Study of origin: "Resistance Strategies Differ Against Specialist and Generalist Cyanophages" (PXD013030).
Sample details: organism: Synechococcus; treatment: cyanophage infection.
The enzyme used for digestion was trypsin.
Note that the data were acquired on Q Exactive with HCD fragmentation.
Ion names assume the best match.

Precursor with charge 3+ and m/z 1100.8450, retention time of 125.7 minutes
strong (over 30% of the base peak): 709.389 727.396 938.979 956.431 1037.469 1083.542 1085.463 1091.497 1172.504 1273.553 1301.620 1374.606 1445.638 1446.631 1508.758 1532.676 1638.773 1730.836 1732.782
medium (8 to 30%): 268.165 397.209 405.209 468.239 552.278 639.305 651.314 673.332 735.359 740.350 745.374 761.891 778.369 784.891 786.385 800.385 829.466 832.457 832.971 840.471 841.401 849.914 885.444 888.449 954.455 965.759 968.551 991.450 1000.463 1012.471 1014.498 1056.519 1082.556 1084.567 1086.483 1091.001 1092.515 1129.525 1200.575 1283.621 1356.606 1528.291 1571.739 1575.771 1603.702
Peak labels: int. PAV 268.165, int. PAVE 397.209, y3 405.209, y4 552.278, y5 639.305, b13^2 651.314, b15^2 735.359, y6 740.350, b7 745.374, b16^2 784.891, y7 841.401, y8 956.431, y19-H2O^2 991.450, y19^2 1000.463, b10 1014.498, b22-NH3^2 1056.519, y9 1085.463, y21^2 1086.483, b11 1129.525, y10 1172.504, b12 1200.575, y11 1273.553, b13-H2O 1283.621, b13 1301.620, y12-H2O 1356.606, y12 1374.606, y13 1445.638, y13 iso1 1446.631, y14 1532.676, y15 1603.702
Top hit: ATTEVKDPATDATPAVEASATTSEDTTSFTER
Posterior probability: 99%
Alternative assignments: none
Modifications: none
Molecular formula: C136H218N36O59
Error: -1.0 ppm
Matched intensity: 52%
Bond coverage: 20 of 31
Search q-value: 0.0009
Termini: one end was not made by the enzyme
Order not shown by the fragments: A1-D7, P8-T10, P14-A15, T30-R32